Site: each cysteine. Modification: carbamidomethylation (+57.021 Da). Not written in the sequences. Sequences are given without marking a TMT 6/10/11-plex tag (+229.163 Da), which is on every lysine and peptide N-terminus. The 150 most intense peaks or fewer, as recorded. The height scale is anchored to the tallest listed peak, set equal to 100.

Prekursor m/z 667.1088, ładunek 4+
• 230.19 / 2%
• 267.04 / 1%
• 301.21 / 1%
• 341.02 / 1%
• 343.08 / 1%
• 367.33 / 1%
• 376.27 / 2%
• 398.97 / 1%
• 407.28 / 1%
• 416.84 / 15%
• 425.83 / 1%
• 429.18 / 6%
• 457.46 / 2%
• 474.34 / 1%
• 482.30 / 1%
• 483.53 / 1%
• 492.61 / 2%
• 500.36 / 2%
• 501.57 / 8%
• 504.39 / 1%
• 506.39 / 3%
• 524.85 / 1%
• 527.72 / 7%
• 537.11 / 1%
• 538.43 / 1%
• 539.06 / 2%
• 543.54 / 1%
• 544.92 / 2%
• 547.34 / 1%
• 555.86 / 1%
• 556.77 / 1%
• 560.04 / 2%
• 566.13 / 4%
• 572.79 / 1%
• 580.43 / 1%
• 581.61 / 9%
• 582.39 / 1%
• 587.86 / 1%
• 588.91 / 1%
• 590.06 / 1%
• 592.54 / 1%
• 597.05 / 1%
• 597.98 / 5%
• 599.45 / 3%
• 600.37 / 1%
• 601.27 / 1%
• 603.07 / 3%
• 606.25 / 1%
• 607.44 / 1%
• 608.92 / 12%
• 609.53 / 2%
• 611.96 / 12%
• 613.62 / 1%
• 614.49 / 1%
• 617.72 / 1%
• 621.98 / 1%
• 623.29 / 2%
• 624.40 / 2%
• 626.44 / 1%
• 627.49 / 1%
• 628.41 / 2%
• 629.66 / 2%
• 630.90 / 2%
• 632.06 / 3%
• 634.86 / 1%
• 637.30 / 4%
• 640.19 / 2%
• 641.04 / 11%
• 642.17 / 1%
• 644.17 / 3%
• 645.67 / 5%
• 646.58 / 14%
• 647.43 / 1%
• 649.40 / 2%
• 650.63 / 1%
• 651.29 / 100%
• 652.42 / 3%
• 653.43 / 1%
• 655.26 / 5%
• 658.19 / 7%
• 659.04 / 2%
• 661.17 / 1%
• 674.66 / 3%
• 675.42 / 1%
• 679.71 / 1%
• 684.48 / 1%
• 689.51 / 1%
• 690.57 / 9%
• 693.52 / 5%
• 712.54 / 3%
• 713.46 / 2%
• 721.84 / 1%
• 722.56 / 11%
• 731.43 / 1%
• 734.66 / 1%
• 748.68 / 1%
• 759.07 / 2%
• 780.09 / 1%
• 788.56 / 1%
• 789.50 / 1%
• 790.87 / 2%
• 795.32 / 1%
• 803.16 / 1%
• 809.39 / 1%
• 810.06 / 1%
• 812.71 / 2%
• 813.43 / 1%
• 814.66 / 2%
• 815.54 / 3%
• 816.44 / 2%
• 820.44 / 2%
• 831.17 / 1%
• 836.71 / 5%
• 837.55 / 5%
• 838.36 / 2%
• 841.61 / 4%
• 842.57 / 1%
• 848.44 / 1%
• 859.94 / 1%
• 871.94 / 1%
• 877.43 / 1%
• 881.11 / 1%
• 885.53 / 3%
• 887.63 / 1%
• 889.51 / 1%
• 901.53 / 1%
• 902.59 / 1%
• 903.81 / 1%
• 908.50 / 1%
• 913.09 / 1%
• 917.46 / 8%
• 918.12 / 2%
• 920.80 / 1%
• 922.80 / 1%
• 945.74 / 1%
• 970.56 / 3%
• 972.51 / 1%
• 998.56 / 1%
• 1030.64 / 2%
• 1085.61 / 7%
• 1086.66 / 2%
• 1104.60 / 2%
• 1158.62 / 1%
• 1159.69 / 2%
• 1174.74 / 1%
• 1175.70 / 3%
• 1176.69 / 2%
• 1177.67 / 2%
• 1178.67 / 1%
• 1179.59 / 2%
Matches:
- AQAVLEEDHYGM[Oxidation]EDVKK - 99%
Modified residues: oxidation on M12 | Calculated mass: 2664.4038 Da | Mass error: +0.9 ppm | Explained intensity: 23% | Backbone bonds with an ion: 9 of 16 | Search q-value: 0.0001 | Taxon: Homo sapiens | Measured neutral mass: 2664.406 Da | Residues the ladder does not order: A1-Q2, A3-V4, G11-D14, V15-K17
Fragment ions: 416.84 [y3^2] | 429.18 [b2] | 599.45 [b4] | 600.37 [b4 M+1] | 608.92 [y11^3] | 611.96 [b9^2] | 641.04 [y7^2] | 693.52 [b10^2] | 712.54 [b5] | 713.46 [b5 M+1] | 722.56 [y8^2] | 841.61 [b6] | 842.57 [b6 M+1] | 917.46 [b14^2] | 970.56 [b7] | 1085.61 [b8] | 1086.66 [b8 M+1]

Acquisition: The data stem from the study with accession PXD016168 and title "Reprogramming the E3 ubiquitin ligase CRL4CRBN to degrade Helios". The sample derives from Homo sapiens. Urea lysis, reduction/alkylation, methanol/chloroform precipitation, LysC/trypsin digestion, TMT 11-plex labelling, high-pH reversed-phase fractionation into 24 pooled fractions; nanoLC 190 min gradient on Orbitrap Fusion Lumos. Conditions of this sample: run type: fraction series; strain: Jurkat; material: cells; health: T-cell acute lymphoblastic leukemia cell line; time: 4 hours; tmt channels: vehicle (DMSO) x3, ALV1 1 µM, ALV2 1 µM; fraction: 17. Protease for the digest: trypsin. Instrument: Orbitrap Fusion Lumos, CID. Low-resolution MS/MS; allow 0.5 m/z on fragment masses.